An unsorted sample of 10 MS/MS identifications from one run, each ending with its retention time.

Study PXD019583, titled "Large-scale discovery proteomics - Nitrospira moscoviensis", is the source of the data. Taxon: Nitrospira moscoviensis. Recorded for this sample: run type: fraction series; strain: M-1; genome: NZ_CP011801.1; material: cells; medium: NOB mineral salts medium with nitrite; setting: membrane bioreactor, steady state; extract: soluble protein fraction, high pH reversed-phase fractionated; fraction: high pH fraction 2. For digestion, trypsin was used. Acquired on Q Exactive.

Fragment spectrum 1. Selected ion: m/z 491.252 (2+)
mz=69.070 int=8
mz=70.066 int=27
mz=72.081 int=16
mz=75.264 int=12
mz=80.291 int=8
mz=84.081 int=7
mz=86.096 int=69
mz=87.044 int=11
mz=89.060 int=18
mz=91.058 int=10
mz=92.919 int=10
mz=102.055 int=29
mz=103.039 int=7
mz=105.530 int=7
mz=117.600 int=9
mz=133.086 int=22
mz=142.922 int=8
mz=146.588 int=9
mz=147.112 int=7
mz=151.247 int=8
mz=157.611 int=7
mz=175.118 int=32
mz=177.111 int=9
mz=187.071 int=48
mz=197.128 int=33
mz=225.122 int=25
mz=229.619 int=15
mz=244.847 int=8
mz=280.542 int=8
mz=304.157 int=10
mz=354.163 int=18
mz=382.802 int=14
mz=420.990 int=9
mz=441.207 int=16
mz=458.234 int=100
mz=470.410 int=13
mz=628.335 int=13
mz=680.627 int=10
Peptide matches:
1. (pyro)-QLEGLPGER - very high
Assigned peaks: 458.234 (y4), 86.096 (imm L/I), 187.071 (int. EG), 197.128 (a2), 175.118 (y1), 102.055 (imm E), 70.066 (imm P), 225.122 (b2), 354.163 (b3), 441.207 (y4-NH3), 229.619 (y4 2+), 628.335 (y6), 304.157 (y2)
Eluted at 60.0 min

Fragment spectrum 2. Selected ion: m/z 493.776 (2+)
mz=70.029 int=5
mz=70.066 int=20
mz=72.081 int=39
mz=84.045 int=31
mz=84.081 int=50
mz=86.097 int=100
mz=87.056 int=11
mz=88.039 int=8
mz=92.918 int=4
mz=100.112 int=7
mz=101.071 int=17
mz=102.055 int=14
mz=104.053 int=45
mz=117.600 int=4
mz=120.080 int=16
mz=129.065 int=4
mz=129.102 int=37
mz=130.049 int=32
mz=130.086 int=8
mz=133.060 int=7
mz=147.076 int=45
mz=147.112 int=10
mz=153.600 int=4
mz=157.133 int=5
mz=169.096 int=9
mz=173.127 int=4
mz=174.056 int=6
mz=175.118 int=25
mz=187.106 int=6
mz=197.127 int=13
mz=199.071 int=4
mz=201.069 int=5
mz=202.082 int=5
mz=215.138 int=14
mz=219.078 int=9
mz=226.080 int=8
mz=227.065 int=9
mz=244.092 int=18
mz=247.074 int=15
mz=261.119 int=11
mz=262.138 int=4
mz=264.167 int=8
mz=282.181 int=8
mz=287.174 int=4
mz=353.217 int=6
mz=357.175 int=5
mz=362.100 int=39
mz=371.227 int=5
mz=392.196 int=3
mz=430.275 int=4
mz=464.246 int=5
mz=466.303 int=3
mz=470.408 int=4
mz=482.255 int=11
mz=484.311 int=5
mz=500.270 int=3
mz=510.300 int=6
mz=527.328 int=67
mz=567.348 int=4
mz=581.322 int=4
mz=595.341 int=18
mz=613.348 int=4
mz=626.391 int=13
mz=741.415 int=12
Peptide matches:
1. ELKELLNQ - very high
Assigned peaks: 86.097 (imm L/I), 84.081 (imm K-NH3), 147.076 (y1), 130.049 (y1-NH3), 84.045 (imm E-H2O), 244.092 (y2-NH3), 595.341 (b5-H2O), 101.071 (imm Q), 102.055 (a1), 215.138 (a2), 87.056 (imm N), 482.255 (b4-H2O), 261.119 (y2), 353.217 (b3-H2O), 484.311 (int. LKEL), 371.227 (b3), 357.175 (y3-NH3), 613.348 (b5), 129.065 (y1-H2O), 500.270 (b4)
Looks chimeric with: MDDVPALAR (2+, m/z 494.25): 175.118 (y1), 247.074 (b2), 362.100 (b3), 430.275 (y4), 527.328 (y5), 626.391 (y6)
Eluted at 39.8 min

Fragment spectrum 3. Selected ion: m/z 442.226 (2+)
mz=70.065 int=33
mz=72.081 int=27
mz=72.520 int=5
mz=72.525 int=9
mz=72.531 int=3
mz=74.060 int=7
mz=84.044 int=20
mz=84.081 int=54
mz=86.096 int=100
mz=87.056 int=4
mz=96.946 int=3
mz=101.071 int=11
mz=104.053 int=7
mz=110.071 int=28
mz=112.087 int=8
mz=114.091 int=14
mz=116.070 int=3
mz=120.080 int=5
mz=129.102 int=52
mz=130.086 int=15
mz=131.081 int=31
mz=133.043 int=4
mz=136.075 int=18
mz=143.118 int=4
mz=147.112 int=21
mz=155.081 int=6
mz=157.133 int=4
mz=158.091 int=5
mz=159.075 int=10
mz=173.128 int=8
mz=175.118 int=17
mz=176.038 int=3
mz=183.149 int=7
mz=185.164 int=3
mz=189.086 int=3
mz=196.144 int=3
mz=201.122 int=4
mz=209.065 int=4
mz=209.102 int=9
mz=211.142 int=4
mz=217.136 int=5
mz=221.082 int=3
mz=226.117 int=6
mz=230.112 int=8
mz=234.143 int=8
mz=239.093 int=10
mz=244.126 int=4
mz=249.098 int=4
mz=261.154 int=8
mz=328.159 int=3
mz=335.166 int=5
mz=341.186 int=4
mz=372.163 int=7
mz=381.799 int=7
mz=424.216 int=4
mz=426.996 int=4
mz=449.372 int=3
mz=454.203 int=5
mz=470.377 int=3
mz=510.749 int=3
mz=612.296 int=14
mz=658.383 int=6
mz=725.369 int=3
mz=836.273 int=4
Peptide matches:
1. SAISTYNK - very high
Assigned peaks: 86.096 (imm L/I), 84.081 (imm K-NH3), 129.102 (y1-H2O), 131.081 (a2), 147.112 (y1), 136.075 (imm Y), 130.086 (y1-NH3), 612.296 (y5), 159.075 (b2), 261.154 (y2), 74.060 (imm T), 87.056 (imm N), 244.126 (y2-NH3), 424.216 (y3)
Eluted at 10.8 min

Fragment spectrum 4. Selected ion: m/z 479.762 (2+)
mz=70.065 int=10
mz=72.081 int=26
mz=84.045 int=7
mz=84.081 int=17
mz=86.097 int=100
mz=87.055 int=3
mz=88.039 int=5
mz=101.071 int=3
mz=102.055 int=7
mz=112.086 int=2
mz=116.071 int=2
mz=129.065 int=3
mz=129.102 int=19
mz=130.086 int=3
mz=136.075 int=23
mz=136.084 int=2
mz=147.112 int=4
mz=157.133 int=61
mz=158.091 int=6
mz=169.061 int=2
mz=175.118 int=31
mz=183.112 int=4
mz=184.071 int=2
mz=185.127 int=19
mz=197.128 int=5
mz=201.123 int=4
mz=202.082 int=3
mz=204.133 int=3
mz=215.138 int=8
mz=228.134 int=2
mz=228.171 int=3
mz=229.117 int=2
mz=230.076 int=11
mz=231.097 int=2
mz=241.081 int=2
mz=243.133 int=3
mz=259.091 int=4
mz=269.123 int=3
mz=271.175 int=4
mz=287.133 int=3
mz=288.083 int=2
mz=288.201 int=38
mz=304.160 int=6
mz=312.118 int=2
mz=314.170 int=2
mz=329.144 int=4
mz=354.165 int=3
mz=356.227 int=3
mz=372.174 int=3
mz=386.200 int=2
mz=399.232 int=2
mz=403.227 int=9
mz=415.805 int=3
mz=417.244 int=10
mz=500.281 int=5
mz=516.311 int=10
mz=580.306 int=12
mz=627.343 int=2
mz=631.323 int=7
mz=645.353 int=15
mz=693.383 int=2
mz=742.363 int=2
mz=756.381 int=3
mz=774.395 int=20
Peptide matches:
1. ALEELVER - very high
Assigned peaks: 86.097 (imm L/I), 157.133 (a2), 175.118 (y1), 72.081 (imm V), 774.395 (y6), 185.127 (b2), 645.353 (y5), 516.311 (y4), 403.227 (y3), 215.138 (int. LE-CO), 102.055 (imm E), 84.045 (imm E-H2O), 304.160 (y2), 158.091 (y1-NH3), 201.123 (int. VE-CO), 259.091 (int. EE), 287.133 (y2-NH3), 243.133 (int. LE), 756.381 (y6-H2O), 372.174 (int. LEE), 354.165 (int. LEE-H2O), 314.170 (b3), 112.086 (imm R-NH3), 386.200 (y3-NH3), 241.081 (int. EE-H2O), 229.117 (int. VE), 231.097 (int. EE-CO), 627.343 (y5-H2O)
Eluted at 40.1 min

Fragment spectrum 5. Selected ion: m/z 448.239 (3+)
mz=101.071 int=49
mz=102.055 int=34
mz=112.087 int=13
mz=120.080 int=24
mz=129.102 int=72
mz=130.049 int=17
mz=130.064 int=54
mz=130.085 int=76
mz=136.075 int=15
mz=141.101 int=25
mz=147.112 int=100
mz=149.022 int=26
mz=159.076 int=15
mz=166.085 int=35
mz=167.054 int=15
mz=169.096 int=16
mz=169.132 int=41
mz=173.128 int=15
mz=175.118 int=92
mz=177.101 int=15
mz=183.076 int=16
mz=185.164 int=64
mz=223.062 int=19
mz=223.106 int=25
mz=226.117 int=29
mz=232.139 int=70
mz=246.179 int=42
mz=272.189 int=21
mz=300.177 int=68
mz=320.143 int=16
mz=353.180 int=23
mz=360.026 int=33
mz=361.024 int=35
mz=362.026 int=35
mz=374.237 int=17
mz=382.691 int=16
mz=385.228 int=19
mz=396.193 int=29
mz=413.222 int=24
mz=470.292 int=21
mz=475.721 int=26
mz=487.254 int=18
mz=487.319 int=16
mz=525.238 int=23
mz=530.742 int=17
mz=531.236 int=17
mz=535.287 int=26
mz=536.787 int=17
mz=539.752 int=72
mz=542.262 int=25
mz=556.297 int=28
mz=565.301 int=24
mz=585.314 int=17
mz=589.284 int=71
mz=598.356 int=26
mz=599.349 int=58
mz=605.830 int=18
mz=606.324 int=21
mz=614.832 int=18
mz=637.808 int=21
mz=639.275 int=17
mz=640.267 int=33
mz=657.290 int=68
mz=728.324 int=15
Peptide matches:
1. QRGAEDAQQLVK - very high
Assigned peaks: 147.112 (y1), 130.085 (y1-NH3), 129.102 (y1-H2O), 657.290 (b6), 101.071 (a1), 246.179 (y2), 102.055 (imm E), 640.267 (b6-NH3), 396.193 (b4-NH3), 598.356 (y5-NH3), 542.262 (b5), 413.222 (b4), 525.238 (b5-NH3), 470.292 (y4-NH3), 385.228 (a4), 639.275 (b6-H2O), 487.319 (y4), 320.143 (b6-H2O 2+), 728.324 (b7), 112.087 (imm R-NH3)
Eluted at 20.7 min

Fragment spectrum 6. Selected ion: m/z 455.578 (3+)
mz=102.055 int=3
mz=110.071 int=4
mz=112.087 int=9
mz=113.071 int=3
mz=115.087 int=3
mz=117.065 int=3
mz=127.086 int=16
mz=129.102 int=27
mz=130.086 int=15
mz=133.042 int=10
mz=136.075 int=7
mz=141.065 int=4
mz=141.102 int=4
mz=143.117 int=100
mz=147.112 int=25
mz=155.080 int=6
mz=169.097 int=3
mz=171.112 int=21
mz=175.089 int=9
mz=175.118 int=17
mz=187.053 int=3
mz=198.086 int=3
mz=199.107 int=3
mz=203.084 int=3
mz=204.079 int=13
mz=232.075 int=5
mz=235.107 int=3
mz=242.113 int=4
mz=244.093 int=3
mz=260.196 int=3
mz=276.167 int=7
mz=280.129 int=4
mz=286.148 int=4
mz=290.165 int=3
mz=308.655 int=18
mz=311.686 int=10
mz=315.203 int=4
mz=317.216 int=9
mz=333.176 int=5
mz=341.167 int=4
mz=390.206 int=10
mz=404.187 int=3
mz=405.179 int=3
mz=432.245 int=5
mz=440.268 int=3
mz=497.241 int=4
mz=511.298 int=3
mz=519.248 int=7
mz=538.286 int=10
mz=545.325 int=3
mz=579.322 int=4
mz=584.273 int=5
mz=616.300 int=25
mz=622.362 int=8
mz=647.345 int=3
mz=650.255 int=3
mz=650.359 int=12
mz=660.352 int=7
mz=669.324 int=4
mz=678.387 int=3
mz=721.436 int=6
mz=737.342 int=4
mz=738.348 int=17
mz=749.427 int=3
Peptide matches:
1. APDRPIVPESQR - very high
Assigned peaks: 616.300 (y5), 308.655 (y5 2+), 175.118 (y1), 650.359 (b6), 390.206 (y3), 112.087 (imm R-NH3), 622.362 (a6), 519.248 (y4), 721.436 (a7), 141.102 (a2), 286.148 (y2-NH3), 102.055 (imm E), 169.097 (b2), 749.427 (b7), 647.345 (y11 2+)
Eluted at 21.4 min

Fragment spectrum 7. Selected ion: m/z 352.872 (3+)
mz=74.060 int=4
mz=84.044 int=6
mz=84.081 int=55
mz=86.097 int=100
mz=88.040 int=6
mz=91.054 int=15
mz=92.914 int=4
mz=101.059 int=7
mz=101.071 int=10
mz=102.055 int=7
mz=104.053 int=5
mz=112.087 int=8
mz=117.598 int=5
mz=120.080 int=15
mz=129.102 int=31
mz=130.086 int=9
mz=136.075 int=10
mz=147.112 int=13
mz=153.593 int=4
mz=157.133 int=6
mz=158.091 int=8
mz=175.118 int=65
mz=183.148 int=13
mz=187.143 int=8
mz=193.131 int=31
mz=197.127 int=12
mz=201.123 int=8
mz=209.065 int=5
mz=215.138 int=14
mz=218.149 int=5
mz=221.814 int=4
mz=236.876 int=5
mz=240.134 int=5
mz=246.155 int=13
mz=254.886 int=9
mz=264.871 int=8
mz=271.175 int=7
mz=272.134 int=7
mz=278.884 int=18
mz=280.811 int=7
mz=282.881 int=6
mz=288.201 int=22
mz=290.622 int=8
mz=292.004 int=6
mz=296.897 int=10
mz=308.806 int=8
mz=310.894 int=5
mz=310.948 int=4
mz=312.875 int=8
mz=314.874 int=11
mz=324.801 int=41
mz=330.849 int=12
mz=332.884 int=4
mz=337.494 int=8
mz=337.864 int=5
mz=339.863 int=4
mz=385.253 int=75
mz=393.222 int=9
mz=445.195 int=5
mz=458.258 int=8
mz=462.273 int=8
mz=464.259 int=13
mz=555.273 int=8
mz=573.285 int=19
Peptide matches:
1. KTIDDVPLR - very high
Assigned peaks: 86.097 (imm L/I), 385.253 (y3), 175.118 (y1), 84.081 (imm K-NH3), 193.131 (y3 2+), 288.201 (y2), 573.285 (b5), 112.087 (imm R-NH3), 555.273 (b5-H2O), 458.258 (b4), 158.091 (y1-NH3), 271.175 (y2-NH3), 88.040 (imm D), 74.060 (imm T)
Eluted at 25.6 min

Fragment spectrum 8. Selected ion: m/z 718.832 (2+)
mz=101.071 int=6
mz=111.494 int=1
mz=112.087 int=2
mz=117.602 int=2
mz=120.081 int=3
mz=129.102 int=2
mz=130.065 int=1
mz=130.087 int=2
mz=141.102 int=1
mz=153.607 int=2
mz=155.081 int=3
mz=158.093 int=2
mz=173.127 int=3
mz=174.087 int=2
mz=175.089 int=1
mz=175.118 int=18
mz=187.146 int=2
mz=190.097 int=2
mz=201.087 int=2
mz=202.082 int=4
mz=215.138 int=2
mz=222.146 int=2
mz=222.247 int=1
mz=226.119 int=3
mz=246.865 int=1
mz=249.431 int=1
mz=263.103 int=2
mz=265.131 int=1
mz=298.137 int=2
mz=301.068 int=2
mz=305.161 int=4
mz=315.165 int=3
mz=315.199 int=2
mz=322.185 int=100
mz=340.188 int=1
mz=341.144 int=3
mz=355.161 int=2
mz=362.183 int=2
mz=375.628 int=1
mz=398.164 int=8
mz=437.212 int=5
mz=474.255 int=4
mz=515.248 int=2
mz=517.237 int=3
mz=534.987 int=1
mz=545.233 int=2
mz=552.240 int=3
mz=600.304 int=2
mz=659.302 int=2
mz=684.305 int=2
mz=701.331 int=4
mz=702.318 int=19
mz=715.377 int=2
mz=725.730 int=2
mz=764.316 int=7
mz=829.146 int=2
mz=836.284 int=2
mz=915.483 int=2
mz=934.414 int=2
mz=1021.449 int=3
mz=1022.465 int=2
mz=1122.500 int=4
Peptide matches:
1. NSLTSGIPDDDFR - very high
Assigned peaks: 322.185 (y2), 175.118 (y1), 764.316 (y6), 437.212 (y3), 202.082 (b2), 305.161 (y2-NH3), 1122.500 (y10), 552.240 (y4), 1021.449 (y9), 315.165 (b3), 120.081 (imm F), 158.093 (y1-NH3), 174.087 (a2), 112.087 (imm R-NH3), 298.137 (b3-NH3), 263.103 (int. DF), 934.414 (y8), 215.138 (int. LT)
Eluted at 58.6 min

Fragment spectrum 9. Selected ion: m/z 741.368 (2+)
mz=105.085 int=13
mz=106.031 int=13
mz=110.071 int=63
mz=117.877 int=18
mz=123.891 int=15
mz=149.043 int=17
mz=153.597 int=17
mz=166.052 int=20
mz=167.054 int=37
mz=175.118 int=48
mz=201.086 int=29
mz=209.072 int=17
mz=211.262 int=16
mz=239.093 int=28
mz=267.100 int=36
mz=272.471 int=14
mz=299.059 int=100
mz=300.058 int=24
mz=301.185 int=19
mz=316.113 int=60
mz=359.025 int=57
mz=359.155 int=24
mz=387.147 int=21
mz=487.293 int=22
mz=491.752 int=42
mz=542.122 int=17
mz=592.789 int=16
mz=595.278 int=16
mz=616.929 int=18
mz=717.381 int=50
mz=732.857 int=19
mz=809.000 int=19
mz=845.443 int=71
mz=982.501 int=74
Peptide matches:
1. AEDALHQTEAQLR - very high
Assigned peaks: 982.501 (y8), 845.443 (y7), 110.071 (imm H), 316.113 (b3), 717.381 (y6), 175.118 (y1), 491.752 (y8 2+), 201.086 (b2), 359.155 (a4), 487.293 (y4), 387.147 (b4), 732.857 (precursor-NH3 2+)
Eluted at 36.9 min

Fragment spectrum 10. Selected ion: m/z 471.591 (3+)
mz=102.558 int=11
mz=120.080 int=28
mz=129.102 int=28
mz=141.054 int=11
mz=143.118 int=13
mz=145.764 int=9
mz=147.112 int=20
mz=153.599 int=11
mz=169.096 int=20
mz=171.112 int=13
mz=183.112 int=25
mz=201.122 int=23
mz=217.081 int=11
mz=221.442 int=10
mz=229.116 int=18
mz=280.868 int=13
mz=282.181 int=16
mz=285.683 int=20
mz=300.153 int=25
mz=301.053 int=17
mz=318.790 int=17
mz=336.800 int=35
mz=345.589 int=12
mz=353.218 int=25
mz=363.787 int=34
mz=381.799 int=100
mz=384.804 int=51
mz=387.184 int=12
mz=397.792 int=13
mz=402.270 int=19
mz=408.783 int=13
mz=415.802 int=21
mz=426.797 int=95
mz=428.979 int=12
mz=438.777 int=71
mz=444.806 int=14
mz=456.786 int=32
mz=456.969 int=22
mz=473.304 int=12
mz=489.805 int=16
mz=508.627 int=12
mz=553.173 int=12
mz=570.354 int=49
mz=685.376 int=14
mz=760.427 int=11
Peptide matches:
1. EVAVESIDPALAAK - very high
Assigned peaks: 570.354 (y6), 129.102 (y1-H2O), 300.153 (b3), 201.122 (a2), 147.112 (y1), 285.683 (y6 2+), 402.270 (y4), 229.116 (b2), 685.376 (y7), 473.304 (y5)
Eluted at 56.8 min